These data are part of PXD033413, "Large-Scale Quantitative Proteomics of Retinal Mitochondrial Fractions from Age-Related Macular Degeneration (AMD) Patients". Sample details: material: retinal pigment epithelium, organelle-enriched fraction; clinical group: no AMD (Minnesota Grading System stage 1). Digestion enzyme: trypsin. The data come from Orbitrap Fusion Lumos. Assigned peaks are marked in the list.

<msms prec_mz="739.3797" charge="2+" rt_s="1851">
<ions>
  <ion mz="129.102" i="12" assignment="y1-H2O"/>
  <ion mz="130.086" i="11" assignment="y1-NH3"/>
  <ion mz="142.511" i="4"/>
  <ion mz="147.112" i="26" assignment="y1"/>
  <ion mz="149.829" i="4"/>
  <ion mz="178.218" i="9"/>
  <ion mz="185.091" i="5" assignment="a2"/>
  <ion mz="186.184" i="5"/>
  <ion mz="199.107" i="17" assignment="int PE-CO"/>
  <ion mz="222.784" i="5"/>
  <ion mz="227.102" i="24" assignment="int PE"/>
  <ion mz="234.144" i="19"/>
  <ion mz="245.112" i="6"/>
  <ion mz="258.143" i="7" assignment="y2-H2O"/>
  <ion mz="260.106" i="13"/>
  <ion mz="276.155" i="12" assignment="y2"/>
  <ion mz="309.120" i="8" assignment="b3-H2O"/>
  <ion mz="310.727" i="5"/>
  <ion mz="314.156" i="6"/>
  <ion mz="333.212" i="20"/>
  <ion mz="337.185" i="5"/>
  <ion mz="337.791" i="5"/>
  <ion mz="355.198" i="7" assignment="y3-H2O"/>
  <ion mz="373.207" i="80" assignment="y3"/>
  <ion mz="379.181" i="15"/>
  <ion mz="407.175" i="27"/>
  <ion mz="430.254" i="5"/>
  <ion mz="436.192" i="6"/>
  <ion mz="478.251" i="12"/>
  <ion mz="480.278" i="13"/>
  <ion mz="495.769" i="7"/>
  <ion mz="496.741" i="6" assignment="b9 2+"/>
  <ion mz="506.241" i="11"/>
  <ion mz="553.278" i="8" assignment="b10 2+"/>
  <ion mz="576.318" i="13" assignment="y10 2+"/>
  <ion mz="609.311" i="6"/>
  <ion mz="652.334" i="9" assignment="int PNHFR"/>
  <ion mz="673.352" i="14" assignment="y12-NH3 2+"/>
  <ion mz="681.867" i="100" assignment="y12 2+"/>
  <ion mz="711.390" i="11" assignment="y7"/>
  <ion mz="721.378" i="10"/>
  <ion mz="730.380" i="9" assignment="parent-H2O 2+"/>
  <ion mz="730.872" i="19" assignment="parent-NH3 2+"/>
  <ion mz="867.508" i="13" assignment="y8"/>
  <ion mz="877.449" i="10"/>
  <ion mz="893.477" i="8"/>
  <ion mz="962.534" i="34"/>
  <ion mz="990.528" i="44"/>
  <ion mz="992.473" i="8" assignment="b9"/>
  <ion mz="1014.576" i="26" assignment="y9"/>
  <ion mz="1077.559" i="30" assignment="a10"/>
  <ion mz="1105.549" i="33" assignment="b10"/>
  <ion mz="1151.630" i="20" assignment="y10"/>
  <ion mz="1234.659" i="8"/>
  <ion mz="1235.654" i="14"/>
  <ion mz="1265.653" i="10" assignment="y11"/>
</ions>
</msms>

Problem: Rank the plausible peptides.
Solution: DPNHFRPAGLPEK
Est. probability: 0.99

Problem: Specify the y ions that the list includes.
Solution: y1, y2, y3, y7, y8, y9, y10, y11 and y12.

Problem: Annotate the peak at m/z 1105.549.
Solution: mz=1105.549; ion=b10; description=the first 10 residues (DPNHFRPAGL), charge 1+